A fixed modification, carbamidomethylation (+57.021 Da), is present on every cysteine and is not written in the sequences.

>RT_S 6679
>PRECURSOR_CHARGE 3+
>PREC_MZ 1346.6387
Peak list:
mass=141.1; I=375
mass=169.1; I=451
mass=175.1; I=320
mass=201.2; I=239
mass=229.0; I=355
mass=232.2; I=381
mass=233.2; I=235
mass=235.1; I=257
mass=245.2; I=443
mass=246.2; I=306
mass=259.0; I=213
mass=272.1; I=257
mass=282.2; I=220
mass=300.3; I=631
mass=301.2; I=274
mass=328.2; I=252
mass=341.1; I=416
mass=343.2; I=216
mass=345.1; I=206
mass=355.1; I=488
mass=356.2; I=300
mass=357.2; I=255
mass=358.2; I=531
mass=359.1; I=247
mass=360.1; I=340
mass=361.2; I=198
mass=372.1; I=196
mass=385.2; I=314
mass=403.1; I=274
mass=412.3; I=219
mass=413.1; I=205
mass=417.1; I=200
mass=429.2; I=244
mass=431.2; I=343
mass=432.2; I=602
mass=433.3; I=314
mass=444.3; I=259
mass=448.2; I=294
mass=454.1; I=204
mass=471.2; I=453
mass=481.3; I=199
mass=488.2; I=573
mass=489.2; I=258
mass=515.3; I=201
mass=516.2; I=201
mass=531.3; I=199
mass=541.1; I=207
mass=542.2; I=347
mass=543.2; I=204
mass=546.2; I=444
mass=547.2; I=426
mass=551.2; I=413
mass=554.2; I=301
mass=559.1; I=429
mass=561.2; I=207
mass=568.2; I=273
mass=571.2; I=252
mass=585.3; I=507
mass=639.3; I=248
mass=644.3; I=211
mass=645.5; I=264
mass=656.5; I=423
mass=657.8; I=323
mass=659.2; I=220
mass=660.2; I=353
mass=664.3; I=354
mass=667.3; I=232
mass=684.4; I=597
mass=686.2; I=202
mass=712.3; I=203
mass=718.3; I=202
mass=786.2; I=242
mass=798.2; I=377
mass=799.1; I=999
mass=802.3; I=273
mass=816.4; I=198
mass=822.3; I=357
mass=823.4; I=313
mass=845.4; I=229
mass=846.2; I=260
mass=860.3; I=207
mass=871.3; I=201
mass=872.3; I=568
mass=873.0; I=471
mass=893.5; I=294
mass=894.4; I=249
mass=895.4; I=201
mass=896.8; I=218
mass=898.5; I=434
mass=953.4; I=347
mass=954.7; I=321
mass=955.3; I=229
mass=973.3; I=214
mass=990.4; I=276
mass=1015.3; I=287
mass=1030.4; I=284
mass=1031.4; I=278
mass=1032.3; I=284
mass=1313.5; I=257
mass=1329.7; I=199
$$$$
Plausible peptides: {"APMMQTADGQIEESYSISAGLDFPSVGPQHAYLNSIGR": "confident, 99%"}
Error: +0.2 ppm
Matched intensity: 20%
Backbone bonds with an ion: 14 of 37
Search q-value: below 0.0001
Residues whose order the peaks leave open: A1-P2, A7-D8, G9-Q29
Identified fragments:
141.1  a2
169.1  b2
175.1  y1
232.2  y2
272.1  a3
282.2  b3-H2O
328.2  y3-NH3
345.1  y3
431.2  b4
432.2  y4
541.1  b5-H2O
546.2  y5
559.1  b5
659.2  y6
660.2  b6
822.3  y7
846.2  b8
893.5  y8
1030.4  y9

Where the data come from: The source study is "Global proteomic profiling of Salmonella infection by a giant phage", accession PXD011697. Organism of origin: Salmonella phage SPN3US. Experimental condition: material: cells; medium: M9CA medium with glucose. Digested with trypsin. Source instrument: Orbitrap Fusion Lumos. Fragment m/z values are accurate only to about 0.5.